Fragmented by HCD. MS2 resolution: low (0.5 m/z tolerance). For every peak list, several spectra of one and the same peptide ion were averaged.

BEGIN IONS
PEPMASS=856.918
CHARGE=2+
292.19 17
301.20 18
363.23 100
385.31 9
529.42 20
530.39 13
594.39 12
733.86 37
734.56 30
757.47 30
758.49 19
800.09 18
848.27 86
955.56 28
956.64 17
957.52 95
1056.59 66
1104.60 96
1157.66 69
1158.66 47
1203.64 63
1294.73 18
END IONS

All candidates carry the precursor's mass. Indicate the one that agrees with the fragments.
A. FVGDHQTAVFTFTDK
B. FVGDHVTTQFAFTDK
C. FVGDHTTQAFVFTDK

Which one? C, FVGDHTTQAFVFTDK. Matched b and y ions stand at 7 for A, 7 for B and 10 for C.

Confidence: secure
Identified fragments: 363.23 (y3), 733.86 (y13^2), 848.27 (p-H2O^2), 955.56 (y8), 956.64 (y8 iso1), 957.52 (b9), 1056.59 (y9), 1104.60 (b10), 1157.66 (y10), 1158.66 (y10 iso1), 1203.64 (b11), 1294.73 (y11)